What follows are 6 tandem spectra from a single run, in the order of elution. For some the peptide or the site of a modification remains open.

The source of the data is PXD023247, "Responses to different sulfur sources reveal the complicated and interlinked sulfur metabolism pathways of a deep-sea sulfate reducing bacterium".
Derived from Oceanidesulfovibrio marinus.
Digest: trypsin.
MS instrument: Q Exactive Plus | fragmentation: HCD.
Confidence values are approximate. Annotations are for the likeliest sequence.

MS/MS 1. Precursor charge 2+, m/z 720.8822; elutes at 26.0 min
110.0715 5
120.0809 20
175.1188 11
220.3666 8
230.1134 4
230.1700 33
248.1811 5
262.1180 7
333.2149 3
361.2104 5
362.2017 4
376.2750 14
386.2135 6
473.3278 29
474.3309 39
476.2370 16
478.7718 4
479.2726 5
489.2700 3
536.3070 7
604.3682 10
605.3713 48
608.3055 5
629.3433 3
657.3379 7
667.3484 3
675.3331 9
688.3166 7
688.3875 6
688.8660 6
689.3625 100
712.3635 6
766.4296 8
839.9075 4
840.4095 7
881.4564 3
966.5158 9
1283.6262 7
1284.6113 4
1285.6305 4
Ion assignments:
imm. F 120.08
whole tag 230.17
a1 333.21
b1 361.21
y1 376.28
b2 489.27
b4 675.33
precursor-NH3 2+ 712.36
y4 766.43
y5 881.46
Leading candidate: [+229.1629]-MQAN[+0.9840]EFNK[+229.1629] (0.80) / other (0.20)

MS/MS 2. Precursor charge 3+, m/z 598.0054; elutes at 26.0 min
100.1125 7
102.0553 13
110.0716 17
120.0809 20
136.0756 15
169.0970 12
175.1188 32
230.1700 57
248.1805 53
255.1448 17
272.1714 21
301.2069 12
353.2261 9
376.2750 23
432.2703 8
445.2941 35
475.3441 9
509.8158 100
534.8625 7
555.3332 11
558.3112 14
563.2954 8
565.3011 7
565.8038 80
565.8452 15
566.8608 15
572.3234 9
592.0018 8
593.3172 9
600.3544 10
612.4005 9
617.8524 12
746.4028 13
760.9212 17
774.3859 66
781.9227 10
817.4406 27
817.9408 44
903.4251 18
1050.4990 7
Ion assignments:
imm. E 102.06
imm. F 120.08
y1 175.12
whole tag 230.17
y2-NH3 255.14
y2 272.17
b1 301.21
y5 2+ 445.29
y6 2+ 509.82
b4 558.31
precursor-H2O 3+ 592.00
y3-NH3 612.40
y8 2+ 617.85
y11 2+ 746.40
b10 2+ 760.92
b6 774.39
b7 903.43
b8 1050.50
Leading candidate: [+229.1629]-AAGETDEFIK[+229.1629]PR (0.99)

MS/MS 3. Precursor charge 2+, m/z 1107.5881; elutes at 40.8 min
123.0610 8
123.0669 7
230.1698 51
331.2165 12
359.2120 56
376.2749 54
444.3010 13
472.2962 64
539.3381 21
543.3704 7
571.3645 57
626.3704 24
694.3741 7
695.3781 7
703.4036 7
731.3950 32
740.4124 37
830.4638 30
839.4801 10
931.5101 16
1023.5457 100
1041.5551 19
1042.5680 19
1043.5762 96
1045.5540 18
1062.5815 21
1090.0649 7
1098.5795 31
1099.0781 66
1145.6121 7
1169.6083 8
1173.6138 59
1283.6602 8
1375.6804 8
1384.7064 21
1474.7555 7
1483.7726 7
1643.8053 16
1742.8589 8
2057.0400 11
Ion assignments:
whole tag 230.17
a1 331.22
b1 359.21
y1 376.27
a2 444.30
b2 472.30
y2 539.34
a3 543.37
b3 571.36
y3 626.37
a4 703.40
b4 731.40
y4 740.41
b5 830.46
y5 839.48
b6 931.51
y6-H2O 1023.55
y6 1041.56
b7 1045.55
precursor-H2O 2+ 1098.58
precursor-NH3 2+ 1099.08
a8 1145.61
y7 1169.61
b8 1173.61
y8 1283.66
b9 1375.68
y9 1384.71
b10 1474.76
y10 1483.77
y11 1643.81
y12 1742.86
Leading candidate: [+229.1629]-EIVC[+57.0215]VTNQW[+15.9949]VNSYK[+229.1629] (0.90)

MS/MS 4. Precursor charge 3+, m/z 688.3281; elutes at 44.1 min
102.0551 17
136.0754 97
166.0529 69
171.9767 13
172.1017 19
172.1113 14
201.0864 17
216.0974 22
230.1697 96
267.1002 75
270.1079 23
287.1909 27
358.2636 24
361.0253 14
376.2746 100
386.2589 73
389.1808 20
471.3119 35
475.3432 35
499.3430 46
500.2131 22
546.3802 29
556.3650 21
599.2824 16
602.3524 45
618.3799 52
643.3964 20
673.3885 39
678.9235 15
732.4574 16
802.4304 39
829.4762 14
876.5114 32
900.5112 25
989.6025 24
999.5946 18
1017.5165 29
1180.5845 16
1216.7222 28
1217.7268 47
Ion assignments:
imm. E 102.06
imm. Y 136.08
y1 166.05
whole tag 230.17
y2 267.10
int. PDG 270.11
int. QYP 389.18
b2 471.31
b3 602.35
b4 673.39
b5 802.43
b7 1017.52
b8 1180.58
Leading candidate: [+229.1629]-QLMAESQYPDGFTVTM[+15.9949] (0.99)

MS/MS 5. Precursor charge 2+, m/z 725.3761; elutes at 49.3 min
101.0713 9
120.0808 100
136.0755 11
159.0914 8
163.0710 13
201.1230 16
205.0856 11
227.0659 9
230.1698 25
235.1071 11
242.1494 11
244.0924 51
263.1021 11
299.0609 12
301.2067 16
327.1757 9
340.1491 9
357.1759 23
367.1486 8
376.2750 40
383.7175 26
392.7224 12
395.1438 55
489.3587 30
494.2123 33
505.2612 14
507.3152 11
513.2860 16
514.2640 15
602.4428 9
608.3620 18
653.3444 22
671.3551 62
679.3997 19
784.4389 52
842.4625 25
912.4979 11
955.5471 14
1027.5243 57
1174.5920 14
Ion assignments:
imm. Q 101.07
imm. F 120.08
y2 163.07
whole tag 230.17
b1 301.21
int. LQD 357.18
b3 513.29
b5-H2O 653.34
b5 671.36
b6 784.44
b7 912.50
b8 1027.52
b9 1174.59
Leading candidate: [+229.1629]-APDGTLQDFLSG (0.99)

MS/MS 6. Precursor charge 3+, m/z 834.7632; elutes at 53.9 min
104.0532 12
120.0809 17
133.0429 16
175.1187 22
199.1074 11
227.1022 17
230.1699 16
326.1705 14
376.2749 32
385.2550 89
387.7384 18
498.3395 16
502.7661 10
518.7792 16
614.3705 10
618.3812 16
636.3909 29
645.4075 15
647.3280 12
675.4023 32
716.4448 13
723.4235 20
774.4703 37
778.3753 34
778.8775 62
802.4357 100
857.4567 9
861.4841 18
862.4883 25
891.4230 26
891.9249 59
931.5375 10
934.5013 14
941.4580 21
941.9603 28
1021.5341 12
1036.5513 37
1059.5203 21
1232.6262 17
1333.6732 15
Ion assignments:
imm. F 120.08
y1 175.12
whole tag 230.17
b3 618.38
b4 675.40
y12 2+ 778.88
Leading candidate: [+229.1629]-FQLGNPGFQFTEFAEWVPR isolated at M+3 (0.25) / other (0.75)